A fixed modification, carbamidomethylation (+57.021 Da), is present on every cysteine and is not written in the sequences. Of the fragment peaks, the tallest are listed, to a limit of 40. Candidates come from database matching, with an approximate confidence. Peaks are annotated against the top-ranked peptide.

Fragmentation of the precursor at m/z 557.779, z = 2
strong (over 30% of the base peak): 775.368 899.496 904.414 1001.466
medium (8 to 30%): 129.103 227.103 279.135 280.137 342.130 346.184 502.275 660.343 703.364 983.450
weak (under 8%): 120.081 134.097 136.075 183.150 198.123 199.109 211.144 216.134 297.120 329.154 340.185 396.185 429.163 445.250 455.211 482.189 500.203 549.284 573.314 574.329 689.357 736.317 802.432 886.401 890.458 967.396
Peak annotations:
346.184 y4
445.250 y5 +V
502.275 y6 +G
573.314 y7 +A
660.343 y8 +S
775.368 y9 +D
904.414 y10 +E
1001.466 y11 +P
211.144 b2 +LP
340.185 b3 +E
455.211 b4 +D
329.154 y4-NH3
886.401 y10-H2O
983.450 y11-H2O
183.150 a2
199.109 int(PE-CO)
227.103 int(PE)
342.130 int(PED)
429.163 int(PEDS)
500.203 int(PEDSA)
Candidate sequences: {"LPEDSAGVGGGR": "confident"}
Modified residues: none | Elemental formula: C45H75N15O18 | Intensity explained: 69% | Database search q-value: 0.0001 | Source protein: Monocarboxylate transporter 12 isoform X1 (LOC113508973, A0A7E5X448) | Position in protein: 47-58 | Measured neutral mass: 1113.543 Da | Residues the ladder does not order: G9-R12

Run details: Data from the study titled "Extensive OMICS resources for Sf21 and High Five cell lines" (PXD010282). Species listed for the study: Spodoptera frugiperda and Trichoplusia ni. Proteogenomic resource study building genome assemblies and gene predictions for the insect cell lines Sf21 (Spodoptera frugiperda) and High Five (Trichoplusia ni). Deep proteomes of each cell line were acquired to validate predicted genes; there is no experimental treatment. Experimental condition: strain: High Five; material: cells; extract: tryptic peptides, high pH reversed-phase prefractionated; method: MaxQuant Andromeda peak list, HCD FTMS. Digestion enzyme: trypsin. These are deconvoluted peaks, so an ion of higher charge, the precursor included, can appear at its 1+ m/z.